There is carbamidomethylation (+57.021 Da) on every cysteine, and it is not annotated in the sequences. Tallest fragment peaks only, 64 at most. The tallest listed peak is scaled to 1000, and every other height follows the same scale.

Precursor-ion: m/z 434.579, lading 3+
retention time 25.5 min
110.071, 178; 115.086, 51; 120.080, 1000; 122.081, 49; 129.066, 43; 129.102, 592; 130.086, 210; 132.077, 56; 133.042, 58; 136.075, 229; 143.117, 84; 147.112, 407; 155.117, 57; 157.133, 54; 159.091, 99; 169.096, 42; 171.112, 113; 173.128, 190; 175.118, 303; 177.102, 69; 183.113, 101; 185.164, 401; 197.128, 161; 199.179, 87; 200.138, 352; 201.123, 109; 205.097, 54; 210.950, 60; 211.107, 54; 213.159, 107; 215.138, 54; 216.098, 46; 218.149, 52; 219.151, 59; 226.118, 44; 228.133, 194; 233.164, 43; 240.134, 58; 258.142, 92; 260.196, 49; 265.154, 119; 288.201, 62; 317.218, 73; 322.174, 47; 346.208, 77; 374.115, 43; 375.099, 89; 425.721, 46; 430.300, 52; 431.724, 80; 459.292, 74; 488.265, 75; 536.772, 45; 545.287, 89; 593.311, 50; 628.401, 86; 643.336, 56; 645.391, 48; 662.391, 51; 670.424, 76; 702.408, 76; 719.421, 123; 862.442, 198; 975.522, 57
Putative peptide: VLNLCDKLAQK 99%
Modifications: only the fixed ones | Chemical formula: C56H100N16O17S | Monoisotopic mass: 1300.7173 Da | Explained intensity: 34% | Neutral mass: 1300.715 Da | Residues the ladder does not order: V1-L2, D6-K7, A9-Q10
Peaks accounted for:
y1: 147.112
y3: 346.208
y4: 459.292
y6: 702.408
y7: 862.442
y7^2: 431.724
y8: 975.522
y8^2: 488.265
y9^2: 545.287
b2: 213.159
y1-H2O: 129.102
y1-NH3: 130.086
y2-NH3: 258.142
y9-NH3^2: 536.772
y10-NH3^2: 593.311
a2: 185.164
immonium C(cam): 133.042

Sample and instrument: Sample conditions: organism: human gut metagenome; material: feces (ex vivo cultured gut microbiota). Proteolytic enzyme: trypsin. Peptides were fragmented with HCD and the spectra were recorded on Orbitrap Exploris 480.